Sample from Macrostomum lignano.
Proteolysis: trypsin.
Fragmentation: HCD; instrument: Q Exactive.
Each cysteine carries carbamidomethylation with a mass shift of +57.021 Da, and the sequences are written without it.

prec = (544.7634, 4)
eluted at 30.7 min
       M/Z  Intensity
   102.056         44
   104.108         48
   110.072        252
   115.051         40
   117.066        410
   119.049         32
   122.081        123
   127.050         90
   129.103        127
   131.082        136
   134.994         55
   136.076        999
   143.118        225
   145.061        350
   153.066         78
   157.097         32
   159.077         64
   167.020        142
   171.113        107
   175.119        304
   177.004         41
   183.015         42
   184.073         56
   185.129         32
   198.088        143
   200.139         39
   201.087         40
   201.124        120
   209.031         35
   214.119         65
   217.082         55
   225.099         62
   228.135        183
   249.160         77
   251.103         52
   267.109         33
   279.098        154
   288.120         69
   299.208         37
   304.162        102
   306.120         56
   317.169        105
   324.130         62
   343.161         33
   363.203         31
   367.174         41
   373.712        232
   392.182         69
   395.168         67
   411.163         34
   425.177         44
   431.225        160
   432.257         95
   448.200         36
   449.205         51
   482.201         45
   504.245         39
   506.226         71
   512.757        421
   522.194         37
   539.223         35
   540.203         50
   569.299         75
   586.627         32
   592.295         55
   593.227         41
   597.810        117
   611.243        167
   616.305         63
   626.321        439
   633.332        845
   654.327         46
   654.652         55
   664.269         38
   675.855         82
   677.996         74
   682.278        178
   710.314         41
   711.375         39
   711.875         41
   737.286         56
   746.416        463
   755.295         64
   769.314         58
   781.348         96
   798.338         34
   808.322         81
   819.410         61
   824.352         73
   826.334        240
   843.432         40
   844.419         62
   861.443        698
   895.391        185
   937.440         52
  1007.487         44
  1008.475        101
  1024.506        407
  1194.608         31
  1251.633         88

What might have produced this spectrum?
GSAGEHSEAVGGLYDISNKER (firm)

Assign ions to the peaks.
{"imm. Y": 136.076, "y5": 633.332, "y7": 861.443, "y6": 746.416, "y11(2+)": 626.321, "y8(2+)": 512.757, "a2": 117.066, "y8": 1024.506, "b2": 145.061, "y1": 175.119, "imm. H": 110.072, "b9": 826.334, "y6(2+)": 373.712, "int AV-CO": 143.118, "int AVG": 228.135, "y7(2+)": 431.225, "int YD": 279.098, "b3-H2O": 198.088, "int SA-CO": 131.082, "int VG-CO": 129.103, "int IS": 201.124, "y10(2+)": 597.810, "int AV": 171.113, "y5(2+)": 317.169, "y2": 304.162, "y3": 432.257, "b2-H2O": 127.050, "y11": 1251.633, "y12(2+)": 675.855, "b9-H2O": 808.322, "y9(2+)": 569.299, "y19(3+)": 677.996, "int SEA": 288.120, "int LYD": 392.182, "int AGEH": 395.168, "int VGG": 214.119, "b8": 755.295, "int SA": 159.077, "y5-NH3": 616.305, "int HS": 225.099, "int GEH": 324.130, "y7-NH3": 844.419, "y15(2+)": 819.410, "b8-H2O": 737.286, "int GEH-H2O": 306.120, "int SE": 217.082, "y16(3+)": 592.295, "int YD-CO": 251.103, "int GLYD": 449.205, "imm. E": 102.056, "int HSEA": 425.177, "y8-NH3": 1007.487, "y13(2+) isotope": 711.875, "int GG": 115.051, "int EA": 201.087, "y7-H2O": 843.432, "y8-NH3(2+)": 504.245, "y13(2+)": 711.375, "b6": 539.223, "a9": 798.338, "int GEHS": 411.163, "int EH": 267.109, "int VG": 157.097, "y10": 1194.608}

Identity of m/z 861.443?
The signal at m/z 861.443 is annotated y7: the last 7 residues (DISNKER), charge 1+.

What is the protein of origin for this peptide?
Arginine kinase (A0A1I8ILA6), residues 340 to 360; the same sequence is also encoded elsewhere (other genes: 13).

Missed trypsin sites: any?
1 in total, after K19.